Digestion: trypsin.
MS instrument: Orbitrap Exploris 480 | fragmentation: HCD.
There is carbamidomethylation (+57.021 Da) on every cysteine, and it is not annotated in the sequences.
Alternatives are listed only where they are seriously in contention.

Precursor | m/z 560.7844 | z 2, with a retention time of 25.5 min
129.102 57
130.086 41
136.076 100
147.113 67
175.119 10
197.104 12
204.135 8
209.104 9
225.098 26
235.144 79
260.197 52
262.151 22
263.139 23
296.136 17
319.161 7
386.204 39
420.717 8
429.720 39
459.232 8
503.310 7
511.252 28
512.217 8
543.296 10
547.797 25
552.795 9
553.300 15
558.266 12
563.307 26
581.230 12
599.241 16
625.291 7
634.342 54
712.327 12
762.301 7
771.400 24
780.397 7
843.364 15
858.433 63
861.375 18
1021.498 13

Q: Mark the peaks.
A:
* 129.102 = y1-H2O
* 130.086 = y1-NH3
* 136.076 = imm. Y
* 147.113 = y1
* 197.104 = internal SH-CO
* 209.104 = internal HA
* 225.098 = internal SH
* 235.144 = a2
* 260.197 = y2
* 263.139 = b2
* 296.136 = internal SHA
* 386.204 = y7++
* 420.717 = y8-H2O++
* 429.720 = y8++
* 511.252 = y9++
* 558.266 = b5
* 563.307 = y5
* 634.342 = y6
* 771.400 = y7
* 843.364 = b8-H2O
* 858.433 = y8
* 861.375 = b8
* 1021.498 = y9

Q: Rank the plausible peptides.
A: VYSHASSELK
Conf.: 99%